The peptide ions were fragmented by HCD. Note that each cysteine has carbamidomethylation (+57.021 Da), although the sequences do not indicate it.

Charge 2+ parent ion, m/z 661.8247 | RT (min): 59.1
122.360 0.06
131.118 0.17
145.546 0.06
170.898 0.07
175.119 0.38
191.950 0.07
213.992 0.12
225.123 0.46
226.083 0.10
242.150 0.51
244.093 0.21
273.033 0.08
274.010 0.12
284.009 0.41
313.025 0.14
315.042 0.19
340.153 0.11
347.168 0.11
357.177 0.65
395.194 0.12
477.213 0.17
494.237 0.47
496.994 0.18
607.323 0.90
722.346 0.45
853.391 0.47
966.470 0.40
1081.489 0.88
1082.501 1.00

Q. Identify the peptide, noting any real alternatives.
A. IQDLMDIFGDR
ID confidence: almost certain

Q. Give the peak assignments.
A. 175.119: y1, 347.168: y3, 494.237: y4, 607.323: y5, 722.346: y6, 853.391: y7, 966.470: y8, 1081.489: y9, 242.150: b2, 357.177: b3, 477.213: y4-NH3, 225.123: b2-NH3, 340.153: b3-NH3, 244.093: int QD, 1082.501: y9 isotope

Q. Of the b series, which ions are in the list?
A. b2 and b3.